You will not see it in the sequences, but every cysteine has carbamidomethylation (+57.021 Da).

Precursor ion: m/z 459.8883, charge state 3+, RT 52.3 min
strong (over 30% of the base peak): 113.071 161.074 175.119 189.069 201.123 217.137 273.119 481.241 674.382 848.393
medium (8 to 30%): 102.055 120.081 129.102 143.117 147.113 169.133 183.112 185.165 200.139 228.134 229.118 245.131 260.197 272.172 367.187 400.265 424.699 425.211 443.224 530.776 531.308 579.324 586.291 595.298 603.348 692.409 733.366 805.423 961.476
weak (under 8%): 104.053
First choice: GMEVLDSDMKPR (0.99)
Modified residues: none
Neutral mass: 1376.643 Da
Explained peaks:
- imm(E), 102.06
- imm(M), 104.05
- a2, 161.07
- y1, 175.12
- b2, 189.07
- internal EV-CO, 201.12
- internal EV, 229.12
- y2, 272.17
- y6++, 367.19
- y3, 400.27
- y7++, 424.70
- y8++, 481.24
- y9++, 530.78
- y4, 531.31
- y10-H2O++, 586.29
- y10++, 595.30
- y6, 733.37
- y7, 848.39
- y8, 961.48

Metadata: In terms of species, the sample is from Marchantia polymorpha. Sample conditions: run type: fraction series; material: thallus with rhizoids; pooled conditions: Tak-1, Tak-2, Mpfer-1, Mpmri-1; extract: strong cation exchange fractionation; fraction: SCX fraction 7. Digestion enzyme: trypsin. The fragmentation method was HCD, and the measurements were made on Q Exactive Plus.